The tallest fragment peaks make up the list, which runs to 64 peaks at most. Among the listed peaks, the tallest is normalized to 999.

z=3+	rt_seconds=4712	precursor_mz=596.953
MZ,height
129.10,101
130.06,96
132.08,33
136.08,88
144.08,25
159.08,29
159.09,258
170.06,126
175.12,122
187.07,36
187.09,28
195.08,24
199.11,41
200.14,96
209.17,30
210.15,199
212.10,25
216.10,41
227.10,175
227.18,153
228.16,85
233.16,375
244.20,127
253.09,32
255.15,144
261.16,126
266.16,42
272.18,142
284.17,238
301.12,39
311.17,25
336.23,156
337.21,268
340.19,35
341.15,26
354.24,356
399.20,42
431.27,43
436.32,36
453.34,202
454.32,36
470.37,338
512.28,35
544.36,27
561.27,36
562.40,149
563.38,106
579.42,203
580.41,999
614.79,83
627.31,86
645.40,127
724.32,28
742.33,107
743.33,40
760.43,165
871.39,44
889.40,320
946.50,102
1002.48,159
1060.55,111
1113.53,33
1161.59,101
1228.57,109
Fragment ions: 284.17 [y2] | 399.20 [y3] | 512.28 [y4] | 627.31 [y5] | 742.33 [y6] | 889.40 [y7] | 1002.48 [y8] | 1228.57 [y10] | 614.79 [y10^2+] | 261.16 [b2] | 561.27 [b5] | 129.10 [y1-H2O] | 266.16 [y2-H2O] | 724.32 [y6-H2O] | 871.39 [y7-H2O] | 1113.53 [y9-H2O] | 233.16 [a2] | 301.12 [ADN internal] | 341.15 [NPE internal]
Proposed peptide: FLADNPEIFDDIDHK
Confidence in the match: 99%
Mods: none | Elemental formula: C81H117N19O27 | Calculated mass: 1787.8366 Da | Matched intensity: 26% | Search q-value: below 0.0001 | Source protein: Protein RecA (recA, P27624) | Organism: Streptococcus mutans | Measured neutral mass: 1787.837 Da | Residues whose order the peaks leave open: F1-L2, A3-N5, P6-E7, H14-K15
Apparently also in the isolation window: WLGGTLTNWDTIQKR (3+, m/z 596.99): 175.12 [y1] | 431.27 [y3] | 544.36 [y4] | 645.40 [y5] | 760.43 [y6] | 1060.55 [y8] | 1161.59 [y9]

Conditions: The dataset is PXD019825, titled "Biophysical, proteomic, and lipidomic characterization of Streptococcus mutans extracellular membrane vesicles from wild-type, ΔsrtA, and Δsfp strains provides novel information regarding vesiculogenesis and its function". Sampled organism(s): Streptococcus mutans serotype C. Experimental condition: material: cytoplasmic membrane; medium: Terleckyj defined medium; genotype: sfp deletion. The peptides result from digestion with trypsin. The mass spectrometer used for acquisition was Q Exactive HF.